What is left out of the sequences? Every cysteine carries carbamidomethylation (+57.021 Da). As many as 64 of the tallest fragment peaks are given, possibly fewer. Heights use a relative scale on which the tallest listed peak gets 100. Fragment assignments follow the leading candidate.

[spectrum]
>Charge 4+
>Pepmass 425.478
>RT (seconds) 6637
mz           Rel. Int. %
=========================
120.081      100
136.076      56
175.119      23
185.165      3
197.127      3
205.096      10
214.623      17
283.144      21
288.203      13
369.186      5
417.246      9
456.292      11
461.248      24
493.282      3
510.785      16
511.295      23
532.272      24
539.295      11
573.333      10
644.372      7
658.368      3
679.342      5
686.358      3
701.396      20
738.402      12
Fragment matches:
175.119 → y1 +R
288.203 → y2 +L
417.246 → y3 +E
532.272 → y4 +D
679.342 → y5 +F
369.186 → b6++
461.248 → b8++ +LA
510.785 → b9++ +V
120.081 → F immonium
Best match: ERKGEHLAVFDELR
Chance of being right: 0.99
Modified residues: none
Elemental formula: C74H119N23O23
Monoisotopic mass: 1697.8849 Da
Share of listed intensity explained: 51%
Protein: UvrABC system protein A (uvrA, Q88QK7)
Residues: 157-170

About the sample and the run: organism=Pseudomonas putida KT2440. Recorded for this sample: strain: PaW85 (KT2440 isogenic); material: whole cells; genotype: rluA deletion; medium: M9 glucose + casamino acids; time: mid-log phase. Protease used: trypsin. Instrument of acquisition: LTQ Orbitrap XL.